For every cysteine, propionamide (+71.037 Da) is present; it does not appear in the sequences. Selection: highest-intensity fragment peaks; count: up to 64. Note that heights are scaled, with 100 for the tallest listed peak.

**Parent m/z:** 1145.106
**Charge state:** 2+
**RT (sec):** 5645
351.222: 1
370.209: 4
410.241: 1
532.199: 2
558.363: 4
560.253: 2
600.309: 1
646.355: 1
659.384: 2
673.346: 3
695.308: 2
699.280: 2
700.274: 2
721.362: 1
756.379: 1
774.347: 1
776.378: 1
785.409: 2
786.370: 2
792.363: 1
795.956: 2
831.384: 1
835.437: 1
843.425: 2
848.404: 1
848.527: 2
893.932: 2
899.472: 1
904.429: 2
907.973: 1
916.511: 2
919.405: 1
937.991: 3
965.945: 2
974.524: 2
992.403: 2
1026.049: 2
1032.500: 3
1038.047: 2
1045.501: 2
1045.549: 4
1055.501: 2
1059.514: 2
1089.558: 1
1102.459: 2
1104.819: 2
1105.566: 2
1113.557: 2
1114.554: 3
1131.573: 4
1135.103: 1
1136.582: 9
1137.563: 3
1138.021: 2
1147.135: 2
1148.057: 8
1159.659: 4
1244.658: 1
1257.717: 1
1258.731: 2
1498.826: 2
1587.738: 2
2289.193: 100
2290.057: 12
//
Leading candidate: LQSSPDYLQVLEEQTALNKI, 90%
PTMs: none
Matched intensity: 57%
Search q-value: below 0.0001
Source protein: SLIT and NTRK-like protein 4 (SLITRK4, Q8IW52)
Protein positions: 818-837
Species: Homo sapiens
Matched peaks: 2289.193 = precursor | 1136.582 = precursor-NH3²⁺ | 558.363 = y5 | 1131.573 = b10 | 1045.549 = y9 | 1114.554 = b10-NH3 | 1032.500 = b9 | 916.511 = y8 | 1113.557 = b10-H2O | 1258.731 = y11 iso1 | 1498.826 = y13 | 904.429 = b8 | 1257.717 = y11 | 899.472 = y8-NH3 | 1244.658 = b11

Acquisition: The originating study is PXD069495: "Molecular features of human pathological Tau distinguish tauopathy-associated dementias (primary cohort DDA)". organism=Homo sapiens. Sample details: material: cerebral cortex; clinical group: chronic traumatic encephalopathy; extract: sarkosyl-insoluble fraction. Digest: trypsin. Instrument | timsTOF Pro.